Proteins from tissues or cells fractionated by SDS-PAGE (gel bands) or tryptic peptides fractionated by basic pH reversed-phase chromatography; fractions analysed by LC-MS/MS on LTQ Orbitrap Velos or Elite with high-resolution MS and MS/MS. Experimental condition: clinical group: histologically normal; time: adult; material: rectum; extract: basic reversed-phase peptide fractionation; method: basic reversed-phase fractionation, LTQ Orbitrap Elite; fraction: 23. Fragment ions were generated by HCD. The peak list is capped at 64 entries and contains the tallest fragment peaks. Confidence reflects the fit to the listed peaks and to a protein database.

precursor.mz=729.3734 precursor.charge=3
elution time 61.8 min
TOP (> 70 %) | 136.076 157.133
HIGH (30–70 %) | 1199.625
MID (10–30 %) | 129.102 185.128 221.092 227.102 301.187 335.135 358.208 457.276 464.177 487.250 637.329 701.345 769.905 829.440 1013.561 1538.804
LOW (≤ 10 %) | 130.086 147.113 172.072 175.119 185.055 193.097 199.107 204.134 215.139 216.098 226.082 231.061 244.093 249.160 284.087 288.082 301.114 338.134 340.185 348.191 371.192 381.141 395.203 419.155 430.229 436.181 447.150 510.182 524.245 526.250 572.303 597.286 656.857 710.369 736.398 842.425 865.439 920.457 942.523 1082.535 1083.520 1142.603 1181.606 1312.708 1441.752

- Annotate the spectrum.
  147.113 y1, 204.134 y2, 301.187 y3, 358.208 y4, 457.276 y5, 572.303 y6, 701.345 y7, 829.440 y8, 942.523 y9, 1013.561 y10, 1142.603 y11, 1199.625 y12, 1312.708 y13, 656.857 y13++, 1441.752 y14, 1538.804 y15, 769.905 y15++, 185.128 b2, 348.191 b3, 129.102 y1-H2O, 130.086 y1-NH3, 1181.606 y12-H2O, 157.133 a2, 172.072 int. GN, 193.097 int. YG-CO, 199.107 int. EP-CO, 216.098 int. NE-CO, 221.092 int. YG, 226.082 int. NE-H2O, 227.102 int. EP, 244.093 int. NE, 301.114 int. GNE, 335.135 int. YGN, 340.185 int. PEI, 371.192 int. IGEA, 464.177 int. YGNE, 526.250 int. PEIGE, 597.286 int. PEIGEA, 136.076 imm Y

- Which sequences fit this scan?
  AIYGNEPEIGEALKEDVGPGK
How sure: very strong

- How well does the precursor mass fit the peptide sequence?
  theoretical_mz=729.3707; error=+3.7 ppm.

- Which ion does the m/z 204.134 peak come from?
  The annotation at m/z 204.134 is y2, which stands for the last 2 residues (GK), charge 1+.

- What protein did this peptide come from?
  Aldo-keto reductase family 1 member A1 (AKR1A1, P14550), residues 48 to 68.